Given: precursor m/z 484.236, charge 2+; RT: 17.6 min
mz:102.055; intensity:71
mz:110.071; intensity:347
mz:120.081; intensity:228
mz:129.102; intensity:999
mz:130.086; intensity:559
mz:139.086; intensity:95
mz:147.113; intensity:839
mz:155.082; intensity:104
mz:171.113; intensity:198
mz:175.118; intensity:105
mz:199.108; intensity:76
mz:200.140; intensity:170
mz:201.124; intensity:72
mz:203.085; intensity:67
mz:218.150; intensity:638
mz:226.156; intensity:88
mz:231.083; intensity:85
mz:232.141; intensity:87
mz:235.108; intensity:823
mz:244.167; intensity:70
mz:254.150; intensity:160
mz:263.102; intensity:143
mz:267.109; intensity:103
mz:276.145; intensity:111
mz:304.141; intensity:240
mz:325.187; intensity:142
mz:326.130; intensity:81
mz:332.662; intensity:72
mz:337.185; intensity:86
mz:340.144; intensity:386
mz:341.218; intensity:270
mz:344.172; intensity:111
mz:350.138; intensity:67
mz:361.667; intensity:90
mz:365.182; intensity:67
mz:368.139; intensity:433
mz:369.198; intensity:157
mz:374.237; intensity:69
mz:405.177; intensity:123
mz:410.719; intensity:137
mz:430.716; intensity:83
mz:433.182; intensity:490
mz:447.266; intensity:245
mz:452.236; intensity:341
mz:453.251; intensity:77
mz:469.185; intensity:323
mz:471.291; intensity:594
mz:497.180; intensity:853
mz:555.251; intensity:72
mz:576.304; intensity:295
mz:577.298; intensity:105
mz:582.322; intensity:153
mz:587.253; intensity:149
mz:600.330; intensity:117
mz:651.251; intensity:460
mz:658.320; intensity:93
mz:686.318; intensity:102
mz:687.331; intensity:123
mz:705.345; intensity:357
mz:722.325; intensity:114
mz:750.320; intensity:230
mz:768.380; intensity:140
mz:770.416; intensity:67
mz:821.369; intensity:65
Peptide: [Acetyl]-MGHEPGVAK (0.85); anything else (0.15)
Elemental formula: C41H66N12O13S | Calculated monoisotopic mass: 966.4593 Da | Cleavages seen: 7 of 8 | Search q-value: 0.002 | Taxon: Mus musculus | Precursor neutral mass: 966.457 Da
Fragment ions: {"imm. E": 102.055, "imm. H": 110.071, "y1-H2O+": 129.102, "y1-NH3+": 130.086, "y1+": 147.113, "int(PG)": 155.082, "int(VA)": 171.113, "y2-H2O+": 200.140, "y2-NH3+": 201.124, "a2+": 203.085, "y2+": 218.150, "b2+": 231.083, "int(PGV)": 254.150, "int(HE)": 267.109, "int(PGVA)": 325.187, "b6++": 326.130, "a3+": 340.144, "b3+": 368.139, "y7++": 369.198, "y4+": 374.237, "a4+": 469.185, "y5+": 471.291, "b4+": 497.180, "y6-H2O+": 582.322, "y6+": 600.330, "b6+": 651.251, "a7+": 722.325, "b7+": 750.320, "b8+": 821.369}

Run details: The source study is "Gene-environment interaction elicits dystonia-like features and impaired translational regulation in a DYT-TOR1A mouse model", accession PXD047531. The sample material stems from Mus musculus. The sample: material: cerebral cortex; treatment: naive (no nerve injury); fraction: 5. Cleavage enzyme: trypsin. Spectra were recorded on Orbitrap Fusion using HCD fragmentation.